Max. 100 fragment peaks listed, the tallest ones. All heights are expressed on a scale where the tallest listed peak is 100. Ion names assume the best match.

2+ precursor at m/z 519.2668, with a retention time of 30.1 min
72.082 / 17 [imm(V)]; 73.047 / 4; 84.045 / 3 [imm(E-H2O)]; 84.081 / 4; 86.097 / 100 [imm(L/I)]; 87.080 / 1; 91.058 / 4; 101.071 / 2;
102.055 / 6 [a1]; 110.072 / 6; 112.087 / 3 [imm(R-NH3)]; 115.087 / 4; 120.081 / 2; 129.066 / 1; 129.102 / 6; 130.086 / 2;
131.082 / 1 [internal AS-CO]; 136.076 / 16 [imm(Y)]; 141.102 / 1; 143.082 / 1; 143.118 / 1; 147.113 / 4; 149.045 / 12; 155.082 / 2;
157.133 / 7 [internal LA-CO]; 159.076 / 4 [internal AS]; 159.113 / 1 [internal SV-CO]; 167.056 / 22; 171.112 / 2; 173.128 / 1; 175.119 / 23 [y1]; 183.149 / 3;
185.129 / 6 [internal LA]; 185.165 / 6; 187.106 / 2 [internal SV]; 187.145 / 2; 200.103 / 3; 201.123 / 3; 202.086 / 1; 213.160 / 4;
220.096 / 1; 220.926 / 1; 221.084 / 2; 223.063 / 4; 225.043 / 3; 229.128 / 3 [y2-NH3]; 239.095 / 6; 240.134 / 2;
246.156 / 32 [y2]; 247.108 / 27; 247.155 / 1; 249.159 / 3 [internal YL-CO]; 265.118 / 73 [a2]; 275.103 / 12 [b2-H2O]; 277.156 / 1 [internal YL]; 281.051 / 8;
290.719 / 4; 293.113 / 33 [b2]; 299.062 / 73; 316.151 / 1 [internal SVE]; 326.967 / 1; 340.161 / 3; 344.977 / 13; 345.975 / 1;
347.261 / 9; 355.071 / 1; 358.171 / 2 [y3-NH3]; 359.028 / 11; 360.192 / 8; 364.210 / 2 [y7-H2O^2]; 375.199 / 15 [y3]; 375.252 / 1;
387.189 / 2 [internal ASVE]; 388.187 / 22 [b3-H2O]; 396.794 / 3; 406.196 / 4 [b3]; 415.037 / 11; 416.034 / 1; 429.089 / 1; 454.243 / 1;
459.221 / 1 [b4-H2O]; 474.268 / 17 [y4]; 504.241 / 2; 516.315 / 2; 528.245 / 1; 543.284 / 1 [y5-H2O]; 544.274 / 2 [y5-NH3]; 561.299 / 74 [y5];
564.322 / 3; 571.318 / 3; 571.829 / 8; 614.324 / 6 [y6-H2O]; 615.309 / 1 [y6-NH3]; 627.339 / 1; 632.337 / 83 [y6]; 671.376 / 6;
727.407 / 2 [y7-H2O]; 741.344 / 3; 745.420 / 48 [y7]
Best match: EYLASVEAR
Posterior probability: 99%
Calculated monoisotopic mass: 1036.5189 Da
Precursor mass error: +0.1 ppm
Bond coverage: 7 of 8
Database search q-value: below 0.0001
Source protein: Levansucrase (Beta-D-fructofuranosyl transferase) (Sucrose 6-fructosyl transferase) (FRAAL2465, Q0RMY2)
Protein positions: 9-17
Order taken from the database: E1-Y2

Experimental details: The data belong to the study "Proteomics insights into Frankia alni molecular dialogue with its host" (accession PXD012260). Sample from Frankia alni ACN14a. Conditions of this sample: strain: ACN14a. The digesting enzyme was trypsin. Spectrometer: Q Exactive.